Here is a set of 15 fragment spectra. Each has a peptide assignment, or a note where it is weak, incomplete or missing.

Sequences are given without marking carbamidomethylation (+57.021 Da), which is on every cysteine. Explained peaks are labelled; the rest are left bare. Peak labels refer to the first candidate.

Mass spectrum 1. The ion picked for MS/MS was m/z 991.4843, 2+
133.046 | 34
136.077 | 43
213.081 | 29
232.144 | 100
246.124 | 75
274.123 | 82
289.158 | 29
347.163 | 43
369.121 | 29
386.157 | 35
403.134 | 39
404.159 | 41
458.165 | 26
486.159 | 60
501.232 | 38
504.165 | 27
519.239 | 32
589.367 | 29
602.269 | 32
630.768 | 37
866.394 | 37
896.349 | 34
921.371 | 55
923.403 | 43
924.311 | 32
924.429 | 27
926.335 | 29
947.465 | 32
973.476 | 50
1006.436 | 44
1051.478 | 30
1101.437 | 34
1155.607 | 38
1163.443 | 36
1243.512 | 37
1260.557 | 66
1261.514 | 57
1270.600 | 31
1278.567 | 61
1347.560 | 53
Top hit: none found
Observed mass: 1980.954 Da

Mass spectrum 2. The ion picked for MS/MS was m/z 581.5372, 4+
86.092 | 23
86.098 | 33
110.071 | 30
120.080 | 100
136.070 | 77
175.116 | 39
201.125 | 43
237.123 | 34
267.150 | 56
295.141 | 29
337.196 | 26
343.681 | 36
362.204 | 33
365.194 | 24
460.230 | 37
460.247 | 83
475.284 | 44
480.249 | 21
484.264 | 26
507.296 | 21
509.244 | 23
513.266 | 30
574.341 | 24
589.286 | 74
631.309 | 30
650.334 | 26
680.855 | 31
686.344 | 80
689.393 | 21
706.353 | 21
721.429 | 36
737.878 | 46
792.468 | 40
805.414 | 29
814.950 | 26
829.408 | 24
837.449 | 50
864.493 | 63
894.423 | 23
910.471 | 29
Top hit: unidentified
Observed mass: 2322.120 Da

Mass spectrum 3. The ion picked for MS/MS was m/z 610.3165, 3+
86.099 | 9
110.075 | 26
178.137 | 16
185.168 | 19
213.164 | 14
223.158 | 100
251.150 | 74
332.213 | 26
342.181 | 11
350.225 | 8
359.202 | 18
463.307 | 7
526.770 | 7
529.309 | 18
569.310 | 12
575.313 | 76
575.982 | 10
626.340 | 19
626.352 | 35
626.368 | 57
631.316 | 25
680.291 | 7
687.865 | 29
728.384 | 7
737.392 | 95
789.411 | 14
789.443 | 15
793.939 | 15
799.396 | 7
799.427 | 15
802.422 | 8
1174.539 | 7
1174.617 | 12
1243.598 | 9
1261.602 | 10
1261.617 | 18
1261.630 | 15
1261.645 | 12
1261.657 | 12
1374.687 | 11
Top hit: unknown
Observed mass: 1827.928 Da

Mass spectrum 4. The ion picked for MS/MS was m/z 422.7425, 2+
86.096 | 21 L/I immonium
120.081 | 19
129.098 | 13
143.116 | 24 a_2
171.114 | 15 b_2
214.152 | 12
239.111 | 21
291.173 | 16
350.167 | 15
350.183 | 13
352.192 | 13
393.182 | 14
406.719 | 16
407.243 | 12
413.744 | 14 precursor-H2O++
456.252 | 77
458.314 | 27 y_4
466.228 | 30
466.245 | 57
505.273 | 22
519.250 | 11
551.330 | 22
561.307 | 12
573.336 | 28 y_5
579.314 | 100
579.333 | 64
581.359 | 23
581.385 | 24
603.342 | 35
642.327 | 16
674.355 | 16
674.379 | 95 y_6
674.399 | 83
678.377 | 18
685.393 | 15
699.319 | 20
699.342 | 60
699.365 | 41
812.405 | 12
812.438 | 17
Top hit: AVTDLLGR
Confidence: weak
Other candidates: n/a
Observed mass: 843.470 Da

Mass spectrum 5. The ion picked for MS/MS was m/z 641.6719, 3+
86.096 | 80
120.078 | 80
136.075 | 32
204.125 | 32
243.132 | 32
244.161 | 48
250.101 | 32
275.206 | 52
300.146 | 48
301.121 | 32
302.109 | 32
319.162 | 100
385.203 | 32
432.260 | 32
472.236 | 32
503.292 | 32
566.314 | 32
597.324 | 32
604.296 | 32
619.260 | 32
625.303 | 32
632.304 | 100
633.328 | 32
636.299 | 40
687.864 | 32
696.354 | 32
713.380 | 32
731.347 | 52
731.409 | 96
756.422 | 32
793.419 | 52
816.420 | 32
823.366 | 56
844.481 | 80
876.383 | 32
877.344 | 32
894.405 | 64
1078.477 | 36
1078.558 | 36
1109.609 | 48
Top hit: no peptide assigned
Observed mass: 1921.994 Da

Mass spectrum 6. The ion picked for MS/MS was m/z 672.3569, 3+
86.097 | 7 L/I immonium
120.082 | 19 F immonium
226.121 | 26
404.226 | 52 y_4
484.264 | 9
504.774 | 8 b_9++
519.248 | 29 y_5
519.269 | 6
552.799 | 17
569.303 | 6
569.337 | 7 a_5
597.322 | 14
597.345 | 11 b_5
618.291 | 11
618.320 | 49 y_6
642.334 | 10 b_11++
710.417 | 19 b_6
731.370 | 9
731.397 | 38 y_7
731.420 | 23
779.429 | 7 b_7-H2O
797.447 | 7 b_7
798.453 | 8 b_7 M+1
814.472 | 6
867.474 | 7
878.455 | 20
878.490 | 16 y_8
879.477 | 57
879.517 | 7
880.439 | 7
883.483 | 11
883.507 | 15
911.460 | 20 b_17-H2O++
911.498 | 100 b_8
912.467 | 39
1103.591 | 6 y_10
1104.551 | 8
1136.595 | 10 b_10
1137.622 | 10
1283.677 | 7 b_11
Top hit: RPTELLSNPQFIVDGATR selected as M+1
Confidence: strong
Other candidates: n/a
Modified residues: none; Matched intensity: 58%; Observed mass: 2014.049 Da (M+1 peak); Order not fixed by the main ion series: R1-L5, G15-R18

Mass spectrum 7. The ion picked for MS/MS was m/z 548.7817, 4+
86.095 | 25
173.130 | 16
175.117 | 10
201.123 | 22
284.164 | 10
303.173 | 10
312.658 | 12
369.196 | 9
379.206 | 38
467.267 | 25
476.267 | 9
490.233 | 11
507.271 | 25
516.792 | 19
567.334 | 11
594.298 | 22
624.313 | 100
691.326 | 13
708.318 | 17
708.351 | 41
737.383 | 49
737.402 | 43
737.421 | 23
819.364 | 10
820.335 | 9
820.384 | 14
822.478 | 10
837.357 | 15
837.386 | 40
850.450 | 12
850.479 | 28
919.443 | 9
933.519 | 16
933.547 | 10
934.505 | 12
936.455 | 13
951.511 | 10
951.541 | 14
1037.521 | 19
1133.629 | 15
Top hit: unidentified
Observed mass: 2191.098 Da

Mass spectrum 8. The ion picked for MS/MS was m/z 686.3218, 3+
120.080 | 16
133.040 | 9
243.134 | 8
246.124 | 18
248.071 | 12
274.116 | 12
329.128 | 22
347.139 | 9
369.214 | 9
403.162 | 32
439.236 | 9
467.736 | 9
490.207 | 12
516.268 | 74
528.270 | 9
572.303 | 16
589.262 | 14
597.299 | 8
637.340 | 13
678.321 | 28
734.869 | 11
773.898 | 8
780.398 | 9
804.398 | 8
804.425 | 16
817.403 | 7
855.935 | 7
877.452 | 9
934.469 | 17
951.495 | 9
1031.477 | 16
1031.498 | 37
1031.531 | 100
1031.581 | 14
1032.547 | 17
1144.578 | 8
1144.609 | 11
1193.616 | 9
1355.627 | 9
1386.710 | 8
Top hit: unidentified
Observed mass: 2055.944 Da

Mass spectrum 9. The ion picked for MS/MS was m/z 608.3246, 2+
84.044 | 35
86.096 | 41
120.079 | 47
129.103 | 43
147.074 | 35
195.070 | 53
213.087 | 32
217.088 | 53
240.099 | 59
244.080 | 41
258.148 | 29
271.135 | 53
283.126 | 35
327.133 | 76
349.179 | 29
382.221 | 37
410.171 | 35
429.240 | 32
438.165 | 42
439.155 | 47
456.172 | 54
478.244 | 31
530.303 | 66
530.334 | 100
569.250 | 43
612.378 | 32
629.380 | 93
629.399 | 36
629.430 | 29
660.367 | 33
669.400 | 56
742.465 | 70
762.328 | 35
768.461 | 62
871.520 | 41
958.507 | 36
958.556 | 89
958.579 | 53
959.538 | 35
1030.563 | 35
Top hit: no reliable match
Observed mass: 1214.635 Da

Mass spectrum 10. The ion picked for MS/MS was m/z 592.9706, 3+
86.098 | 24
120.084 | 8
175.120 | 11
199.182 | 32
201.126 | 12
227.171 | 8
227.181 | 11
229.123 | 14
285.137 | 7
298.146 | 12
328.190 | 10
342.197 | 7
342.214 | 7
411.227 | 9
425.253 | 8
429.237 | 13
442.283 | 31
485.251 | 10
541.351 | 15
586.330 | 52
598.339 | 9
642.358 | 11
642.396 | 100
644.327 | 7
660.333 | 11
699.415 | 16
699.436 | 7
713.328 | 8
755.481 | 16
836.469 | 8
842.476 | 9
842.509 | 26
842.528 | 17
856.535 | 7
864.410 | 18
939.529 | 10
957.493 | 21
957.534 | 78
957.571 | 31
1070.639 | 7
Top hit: no reliable match
Observed mass: 1775.890 Da

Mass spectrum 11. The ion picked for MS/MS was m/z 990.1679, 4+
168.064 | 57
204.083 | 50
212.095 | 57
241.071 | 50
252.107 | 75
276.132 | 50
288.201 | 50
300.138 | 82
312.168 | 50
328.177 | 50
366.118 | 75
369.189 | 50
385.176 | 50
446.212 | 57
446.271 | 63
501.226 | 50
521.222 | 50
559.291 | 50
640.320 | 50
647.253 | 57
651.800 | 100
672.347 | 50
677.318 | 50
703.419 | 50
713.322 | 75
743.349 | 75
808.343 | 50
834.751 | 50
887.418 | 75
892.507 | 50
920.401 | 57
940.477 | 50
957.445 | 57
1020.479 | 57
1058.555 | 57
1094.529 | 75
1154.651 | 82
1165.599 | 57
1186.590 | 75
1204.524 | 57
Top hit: unknown
Observed mass: 3956.642 Da

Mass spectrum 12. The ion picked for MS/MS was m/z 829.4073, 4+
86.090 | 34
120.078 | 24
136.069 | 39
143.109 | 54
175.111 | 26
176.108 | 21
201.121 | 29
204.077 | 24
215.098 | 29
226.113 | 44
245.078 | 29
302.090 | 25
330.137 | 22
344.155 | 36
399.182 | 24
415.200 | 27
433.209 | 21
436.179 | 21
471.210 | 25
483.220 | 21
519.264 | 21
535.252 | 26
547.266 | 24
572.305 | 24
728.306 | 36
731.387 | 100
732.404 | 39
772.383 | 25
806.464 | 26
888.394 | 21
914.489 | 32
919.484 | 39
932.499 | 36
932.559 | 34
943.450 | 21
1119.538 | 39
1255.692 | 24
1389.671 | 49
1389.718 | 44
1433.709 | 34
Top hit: no reliable match
Observed mass: 3313.600 Da

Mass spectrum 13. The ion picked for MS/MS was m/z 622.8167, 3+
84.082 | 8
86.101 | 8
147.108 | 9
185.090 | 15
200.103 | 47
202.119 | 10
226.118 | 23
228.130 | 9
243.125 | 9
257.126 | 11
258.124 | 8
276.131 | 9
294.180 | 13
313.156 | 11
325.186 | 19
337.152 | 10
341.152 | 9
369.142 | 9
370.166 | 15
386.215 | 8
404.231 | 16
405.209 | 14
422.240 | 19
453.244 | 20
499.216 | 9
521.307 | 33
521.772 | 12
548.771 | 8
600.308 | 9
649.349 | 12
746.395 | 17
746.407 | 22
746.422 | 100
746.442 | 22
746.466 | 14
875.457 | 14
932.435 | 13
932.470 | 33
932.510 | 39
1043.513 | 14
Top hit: no peptide assigned
Observed mass: 1865.428 Da

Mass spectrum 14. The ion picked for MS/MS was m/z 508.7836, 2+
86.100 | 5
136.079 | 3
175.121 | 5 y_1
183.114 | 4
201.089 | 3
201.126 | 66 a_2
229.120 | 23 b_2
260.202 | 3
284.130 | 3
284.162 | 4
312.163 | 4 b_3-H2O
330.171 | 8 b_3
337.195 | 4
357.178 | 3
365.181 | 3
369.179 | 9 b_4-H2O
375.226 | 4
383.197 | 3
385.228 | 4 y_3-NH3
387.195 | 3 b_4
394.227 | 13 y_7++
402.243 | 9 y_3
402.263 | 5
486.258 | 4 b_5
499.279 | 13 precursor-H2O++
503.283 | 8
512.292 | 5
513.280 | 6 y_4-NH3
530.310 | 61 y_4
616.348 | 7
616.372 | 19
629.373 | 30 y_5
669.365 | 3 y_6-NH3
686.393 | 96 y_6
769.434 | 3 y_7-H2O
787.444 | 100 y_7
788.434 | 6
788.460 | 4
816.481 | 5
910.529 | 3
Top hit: DLTGVQNLR selected as M+1
Confidence: strong
Other candidates: n/a
Modified residues: none; Matched intensity: 82%; Observed mass: 1015.553 Da (M+1 peak); Order not fixed by the main ion series: D1-L2, N7-L8

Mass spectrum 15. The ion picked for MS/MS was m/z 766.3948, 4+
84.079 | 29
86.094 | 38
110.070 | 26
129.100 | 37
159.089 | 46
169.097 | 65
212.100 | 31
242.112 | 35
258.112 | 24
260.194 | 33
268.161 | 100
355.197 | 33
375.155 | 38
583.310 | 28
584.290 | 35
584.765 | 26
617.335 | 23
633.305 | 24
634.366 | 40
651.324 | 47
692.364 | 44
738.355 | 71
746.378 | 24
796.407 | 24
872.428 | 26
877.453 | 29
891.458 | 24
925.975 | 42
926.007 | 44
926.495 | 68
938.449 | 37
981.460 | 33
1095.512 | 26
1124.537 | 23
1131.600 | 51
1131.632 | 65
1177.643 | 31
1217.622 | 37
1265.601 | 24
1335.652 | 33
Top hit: no reliable match
Observed mass: 3061.550 Da

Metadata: Origin (species): Homo sapiens. Deep one-shot shotgun proteome profiling of an adult human dermal fibroblast cell line using a two-meter monolithic silica C18 capillary column without prefractionation. Triplicate measurements were merged to build a customised protein database for a project on iPS cells. Protein cleavage by trypsin. Data were collected on TripleTOF 5600.